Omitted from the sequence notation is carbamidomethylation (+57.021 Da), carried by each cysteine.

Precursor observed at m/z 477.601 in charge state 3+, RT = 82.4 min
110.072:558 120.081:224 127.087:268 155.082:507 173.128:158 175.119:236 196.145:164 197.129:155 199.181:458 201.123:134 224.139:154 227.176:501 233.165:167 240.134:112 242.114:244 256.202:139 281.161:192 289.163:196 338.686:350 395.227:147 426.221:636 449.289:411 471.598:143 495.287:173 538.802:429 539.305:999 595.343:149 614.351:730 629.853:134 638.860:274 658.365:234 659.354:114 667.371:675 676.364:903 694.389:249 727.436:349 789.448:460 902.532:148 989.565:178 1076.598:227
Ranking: {"PGSLSSLLHLHNR": 0.99}
Mods: none
Chemical formula: C62H103N21O18
Explained intensity: 75%
Bond coverage: 12 of 12
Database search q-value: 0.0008
Measured neutral mass: 1429.781 Da
Cleavage: one end was not made by the enzyme
Order not shown by the fragments: none
Fragment ions: [(110.072, "Imm-H"), (127.087, "a2"), (155.082, "b2"), (173.128, "internal SL-CO"), (175.119, "y1"), (199.181, "internal LL-CO"), (201.123, "internal SL"), (227.176, "internal LL"), (242.114, "b3"), (289.163, "y2"), (338.686, "y5^2+"), (395.227, "y6^2+"), (426.221, "y3"), (471.598, "p-H2O^3+"), (495.287, "y8^2+"), (538.802, "y9^2+"), (539.305, "y4"), (595.343, "y10^2+"), (629.853, "y11-H2O^2+"), (638.860, "y11^2+"), (658.365, "y12-H2O^2+"), (667.371, "y12^2+"), (676.364, "y5"), (789.448, "y6"), (902.532, "y7"), (989.565, "y8"), (1076.598, "y9")]

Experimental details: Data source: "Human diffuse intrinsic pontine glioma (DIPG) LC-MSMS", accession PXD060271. Source organism: Homo sapiens. The proteins had been digested by trypsin. Mass spectrometer Q Exactive HF, fragmentation HCD.